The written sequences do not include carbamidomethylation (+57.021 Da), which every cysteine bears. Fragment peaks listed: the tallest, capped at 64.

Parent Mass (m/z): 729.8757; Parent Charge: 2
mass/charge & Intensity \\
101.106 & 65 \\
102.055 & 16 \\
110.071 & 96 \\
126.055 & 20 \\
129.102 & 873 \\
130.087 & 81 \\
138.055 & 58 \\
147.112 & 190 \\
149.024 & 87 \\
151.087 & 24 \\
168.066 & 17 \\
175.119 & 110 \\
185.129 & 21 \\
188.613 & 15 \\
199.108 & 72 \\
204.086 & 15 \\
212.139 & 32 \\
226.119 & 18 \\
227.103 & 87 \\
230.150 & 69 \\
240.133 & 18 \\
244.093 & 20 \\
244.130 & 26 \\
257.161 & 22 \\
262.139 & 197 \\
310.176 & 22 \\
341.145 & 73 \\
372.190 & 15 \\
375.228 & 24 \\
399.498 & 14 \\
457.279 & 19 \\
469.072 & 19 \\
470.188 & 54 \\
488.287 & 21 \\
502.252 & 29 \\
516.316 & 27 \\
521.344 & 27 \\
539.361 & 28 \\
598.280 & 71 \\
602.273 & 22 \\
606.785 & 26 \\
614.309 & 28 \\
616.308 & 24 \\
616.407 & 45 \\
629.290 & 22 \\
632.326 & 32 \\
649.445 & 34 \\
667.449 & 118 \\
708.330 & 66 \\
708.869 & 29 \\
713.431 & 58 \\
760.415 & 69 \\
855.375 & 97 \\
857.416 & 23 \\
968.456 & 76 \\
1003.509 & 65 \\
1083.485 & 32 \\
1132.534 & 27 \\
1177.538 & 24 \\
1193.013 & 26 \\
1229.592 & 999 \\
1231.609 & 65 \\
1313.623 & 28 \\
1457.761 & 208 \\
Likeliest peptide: KTPENEKQEIDK
Confidence in the match: 99%
Formula: C61H103N17O24; Monoisotopic mass: 1457.7362 Da; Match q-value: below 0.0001; Measured neutral mass: 1457.737 Da
Fragment assignments: 101.106 is a1, 102.055 is immonium E, 129.102 is y1-H2O, 130.087 is y1-NH3, 147.112 is y1, 199.108 is int TP, 212.139 is b2-H2O, 227.103 is int PE, 230.150 is b2, 244.093 is int EN, 244.130 is y2-H2O, 257.161 is int KQ, 262.139 is y2, 310.176 is b3-NH3, 341.145 is int PEN, 372.190 is int NEK, 375.228 is y3, 470.188 is int PENE, 502.252 is y8^2, 598.280 is int PENEK, 606.785 is y10-NH3^2, 614.309 is y5-H2O, 632.326 is y5, 760.415 is y6, 1003.509 is y8, 1132.534 is y9, 1229.592 is y10, 1313.623 is y11-NH3

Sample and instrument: The sample originates from Schistosoma mansoni. Conditions of this sample: material: male head; time: adult, 45 days after mouse infection; sex: male. The proteins had been digested by trypsin.